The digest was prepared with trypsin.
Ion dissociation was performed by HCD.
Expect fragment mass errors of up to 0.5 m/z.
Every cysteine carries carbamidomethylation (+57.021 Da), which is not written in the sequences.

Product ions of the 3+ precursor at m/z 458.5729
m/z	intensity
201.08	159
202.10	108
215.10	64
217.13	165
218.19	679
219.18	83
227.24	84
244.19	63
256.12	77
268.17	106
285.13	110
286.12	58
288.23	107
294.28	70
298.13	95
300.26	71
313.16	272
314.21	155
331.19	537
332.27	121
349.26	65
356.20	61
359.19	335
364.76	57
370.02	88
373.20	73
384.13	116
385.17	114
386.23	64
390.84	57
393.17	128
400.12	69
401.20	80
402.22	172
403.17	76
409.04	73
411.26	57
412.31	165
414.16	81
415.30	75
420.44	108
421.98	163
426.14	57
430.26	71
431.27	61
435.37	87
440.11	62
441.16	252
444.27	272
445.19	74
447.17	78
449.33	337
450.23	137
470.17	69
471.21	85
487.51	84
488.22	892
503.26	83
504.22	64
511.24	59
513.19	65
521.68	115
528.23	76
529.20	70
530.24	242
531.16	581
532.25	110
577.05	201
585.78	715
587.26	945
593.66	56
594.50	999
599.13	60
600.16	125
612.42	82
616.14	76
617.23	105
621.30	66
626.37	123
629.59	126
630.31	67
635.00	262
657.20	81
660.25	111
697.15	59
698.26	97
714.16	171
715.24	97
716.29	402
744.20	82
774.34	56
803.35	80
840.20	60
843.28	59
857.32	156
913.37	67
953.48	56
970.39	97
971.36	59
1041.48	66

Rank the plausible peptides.
DAQRENESLLAK
Probability correct: 99%

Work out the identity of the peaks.
594.50 (y10^2+) | 218.19 (y2) | 531.16 (y5) | 331.19 (y3) | 313.16 (y3-H2O) | 444.27 (y4) | 530.24 (y9^2+) | 714.16 (b6) | 201.08 (y2-NH3) | 600.16 (b5) | 660.25 (y6) | 532.25 (y5 isotope) | 420.44 (y11^3+) | 715.24 (b6 isotope) | 298.13 (b3-NH3) | 471.21 (b4) | 445.19 (y4 isotope) | 843.28 (b7) | 774.34 (y7)

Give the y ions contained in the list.
y2, y3, y4, y5, y6, y7, y9, y10 and y11.

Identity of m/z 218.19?
What appears at m/z 218.19 is y2, namely the last 2 residues (AK), charge 1+.

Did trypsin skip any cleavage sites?
Yes; the enzyme missed 1, after R4.

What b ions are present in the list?
b4, b5, b6 and b7.